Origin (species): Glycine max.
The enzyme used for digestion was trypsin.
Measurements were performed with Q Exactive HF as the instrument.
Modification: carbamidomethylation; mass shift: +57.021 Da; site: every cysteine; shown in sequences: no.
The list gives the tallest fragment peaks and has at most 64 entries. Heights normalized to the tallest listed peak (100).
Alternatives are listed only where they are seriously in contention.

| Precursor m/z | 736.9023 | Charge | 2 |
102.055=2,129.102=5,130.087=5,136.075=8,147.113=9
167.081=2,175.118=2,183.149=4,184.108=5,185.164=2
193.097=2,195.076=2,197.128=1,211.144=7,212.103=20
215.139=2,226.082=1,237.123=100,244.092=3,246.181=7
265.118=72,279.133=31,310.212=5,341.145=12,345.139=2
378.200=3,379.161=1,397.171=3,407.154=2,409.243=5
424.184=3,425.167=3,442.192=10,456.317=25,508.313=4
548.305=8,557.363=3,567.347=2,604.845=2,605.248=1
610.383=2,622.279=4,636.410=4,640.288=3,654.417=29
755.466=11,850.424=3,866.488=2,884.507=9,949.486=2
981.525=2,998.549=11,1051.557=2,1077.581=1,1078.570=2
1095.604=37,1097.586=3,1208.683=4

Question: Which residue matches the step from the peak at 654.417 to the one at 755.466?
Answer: The difference is 101.049, which corresponds to threonine (T), residue mass 101.048.

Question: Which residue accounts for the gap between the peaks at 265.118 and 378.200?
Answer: A residue mass of 113.084, that of leucine or isoleucine (L/I), matches the observed gap of 113.082.

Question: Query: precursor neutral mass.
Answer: Take the m/z, subtract 1.00728, multiply what remains by 2, and you get 1471.790 Da.

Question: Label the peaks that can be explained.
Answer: 147.113 [y1 +K] | 246.181 [y2 +V] | 456.317 [y4 +PL] | 557.363 [y5 +T] | 654.417 [y6 +P] | 755.466 [y7 +T] | 884.507 [y8 +E] | 998.549 [y9 +N] | 1095.604 [y10 +P] | 548.305 [y10^2] | 1208.683 [y11 +L] | 604.845 [y11^2] | 265.118 [b2 +TY] | 378.200 [b3 +L] | 129.102 [y1-H2O] | 130.087 [y1-NH3] | 636.410 [y6-H2O] | 866.488 [y8-H2O] | 981.525 [y9-NH3] | 1077.581 [y10-H2O] | 1078.570 [y10-NH3] | 237.123 [a2] | 183.149 [internal LP-CO] | 184.108 [internal PN-CO] | 211.144 [internal LP] | 212.103 [internal PN] | 226.082 [internal NE-H2O] | 244.092 [internal NE] | 310.212 [internal PLV] | 341.145 [internal PNE] | 345.139 [internal NET] | 409.243 [internal PTPL] | 442.192 [internal PNET] | 508.313 [internal PTPLV] | 640.288 [internal PNETPT] | 102.055 [immonium E] | 136.075 [immonium Y]

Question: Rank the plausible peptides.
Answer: TYLPNETPTPLVK
Confidence: very strong, 99%
Other possibilities: nothing close

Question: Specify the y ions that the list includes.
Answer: y1, y2, y4, y5, y6, y7, y8, y9, y10 and y11.

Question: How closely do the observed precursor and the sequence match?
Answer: From the calculated m/z, 736.9034, an error of -1.5 ppm follows.

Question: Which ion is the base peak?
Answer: The m/z 237.123 peak is a2, meaning the first 2 residues (TY), charge 1+, minus CO.

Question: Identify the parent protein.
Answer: Lipoxygenase (LOX9, I1KH67), residues 176 to 188.